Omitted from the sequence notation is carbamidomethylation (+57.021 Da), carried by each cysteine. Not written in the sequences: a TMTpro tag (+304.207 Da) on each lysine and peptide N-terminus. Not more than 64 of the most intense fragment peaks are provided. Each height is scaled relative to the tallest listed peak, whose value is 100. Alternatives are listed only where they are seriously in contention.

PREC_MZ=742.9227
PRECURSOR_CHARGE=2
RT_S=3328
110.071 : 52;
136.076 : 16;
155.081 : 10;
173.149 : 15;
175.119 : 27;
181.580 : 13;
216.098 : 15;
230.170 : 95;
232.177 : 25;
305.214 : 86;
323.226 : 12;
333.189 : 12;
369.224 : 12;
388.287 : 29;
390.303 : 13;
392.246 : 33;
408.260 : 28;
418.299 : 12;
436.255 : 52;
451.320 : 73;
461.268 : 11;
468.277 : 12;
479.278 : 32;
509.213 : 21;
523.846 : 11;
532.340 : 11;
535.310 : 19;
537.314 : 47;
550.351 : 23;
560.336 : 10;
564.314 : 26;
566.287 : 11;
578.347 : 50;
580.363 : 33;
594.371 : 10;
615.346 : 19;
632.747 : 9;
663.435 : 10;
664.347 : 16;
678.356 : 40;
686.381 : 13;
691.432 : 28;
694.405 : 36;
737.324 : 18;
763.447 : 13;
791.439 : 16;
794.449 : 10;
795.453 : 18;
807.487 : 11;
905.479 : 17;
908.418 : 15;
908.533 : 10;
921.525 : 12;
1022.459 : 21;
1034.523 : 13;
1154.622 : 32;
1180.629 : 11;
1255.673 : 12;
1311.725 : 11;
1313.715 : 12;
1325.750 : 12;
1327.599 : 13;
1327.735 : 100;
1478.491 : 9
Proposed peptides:
* MQNLNEK (prob. 0.99)
Error: -0.4 ppm; Bonds covered: 6 of 6; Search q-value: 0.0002; Order not shown by the fragments: none
Peak annotations: 305.214 = whole tag; 408.260 = a1+; 436.255 = b1+; 451.320 = y1+; 461.268 = y5++; 564.314 = b2+; 580.363 = y2+; 678.356 = b3+; 694.405 = y3+; 763.447 = a4+; 791.439 = b4+; 807.487 = y4+; 905.479 = b5+; 921.525 = y5+; 1034.523 = b6+
Likely interfering peptide: SSVLTNEK, 2+, precursor 743.44. Ions: 479.278 = b2+; 578.347 = b3+; 691.432 = b4+; 795.453 = y4+; 908.533 = y5+

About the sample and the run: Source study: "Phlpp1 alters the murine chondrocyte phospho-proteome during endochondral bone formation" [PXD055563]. The sample material stems from Mus musculus. The protein sample was treated with trypsin for digestion. Mass spectrometer used: Orbitrap Fusion Lumos.